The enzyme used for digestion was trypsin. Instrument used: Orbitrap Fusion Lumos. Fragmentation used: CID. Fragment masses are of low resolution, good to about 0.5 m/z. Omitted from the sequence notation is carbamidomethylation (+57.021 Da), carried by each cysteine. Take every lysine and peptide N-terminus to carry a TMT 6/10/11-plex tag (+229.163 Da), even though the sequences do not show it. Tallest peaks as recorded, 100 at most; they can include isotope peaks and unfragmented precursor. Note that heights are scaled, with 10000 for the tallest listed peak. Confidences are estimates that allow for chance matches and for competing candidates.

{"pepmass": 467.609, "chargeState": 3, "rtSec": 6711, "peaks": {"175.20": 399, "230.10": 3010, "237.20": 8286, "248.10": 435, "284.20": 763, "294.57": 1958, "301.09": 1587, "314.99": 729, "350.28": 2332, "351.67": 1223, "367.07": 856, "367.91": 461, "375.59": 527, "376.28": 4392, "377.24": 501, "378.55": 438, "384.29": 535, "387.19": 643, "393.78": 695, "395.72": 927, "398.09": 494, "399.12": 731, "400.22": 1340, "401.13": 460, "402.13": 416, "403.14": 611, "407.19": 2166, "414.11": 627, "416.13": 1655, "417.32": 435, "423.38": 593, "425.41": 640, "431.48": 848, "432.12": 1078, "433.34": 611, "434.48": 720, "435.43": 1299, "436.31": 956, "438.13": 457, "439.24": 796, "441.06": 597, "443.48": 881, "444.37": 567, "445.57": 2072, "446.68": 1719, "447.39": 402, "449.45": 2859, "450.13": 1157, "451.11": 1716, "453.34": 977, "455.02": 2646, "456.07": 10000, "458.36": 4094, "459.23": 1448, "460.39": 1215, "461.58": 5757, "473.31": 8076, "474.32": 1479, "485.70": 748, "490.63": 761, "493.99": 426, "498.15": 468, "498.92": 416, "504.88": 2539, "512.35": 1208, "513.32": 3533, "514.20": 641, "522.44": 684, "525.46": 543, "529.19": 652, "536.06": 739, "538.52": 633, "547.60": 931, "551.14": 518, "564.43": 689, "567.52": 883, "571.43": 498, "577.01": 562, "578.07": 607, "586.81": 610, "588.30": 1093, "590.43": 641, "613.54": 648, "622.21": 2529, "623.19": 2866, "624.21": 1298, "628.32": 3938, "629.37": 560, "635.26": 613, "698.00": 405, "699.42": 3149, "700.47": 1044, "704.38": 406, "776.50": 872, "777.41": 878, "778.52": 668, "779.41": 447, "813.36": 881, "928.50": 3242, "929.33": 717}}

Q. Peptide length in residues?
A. Its length is 9 residues.

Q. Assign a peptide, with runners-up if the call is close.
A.
* AVLDANDPK (prob. 0.99)

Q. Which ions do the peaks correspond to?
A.
237.20 → y2^2
301.09 → b1
350.28 → b5^2
351.67 → y4^2
376.28 → y1
377.24 → y1 iso1
387.19 → y5^2
400.22 → b2
401.13 → b2 iso1
407.19 → b6^2
461.58 → parent-18^3
473.31 → y2
474.32 → y2 iso1
513.32 → b3 or b8^2
588.30 → y3
628.32 → b4
629.37 → b4 iso1
699.42 → b5
700.47 → b5 iso1
813.36 → b6
928.50 → b7
929.33 → b7 iso1

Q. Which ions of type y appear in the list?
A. y1, y2, y3, y4 and y5.

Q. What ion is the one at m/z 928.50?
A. m/z 928.50: b7, the first 7 residues (AVLDAND), charge 1+.

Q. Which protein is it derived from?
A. Sterol-4-alpha-carboxylate 3-dehydrogenase, decarboxylating (Nsdhl, Q5PPL3), residues 171 to 179.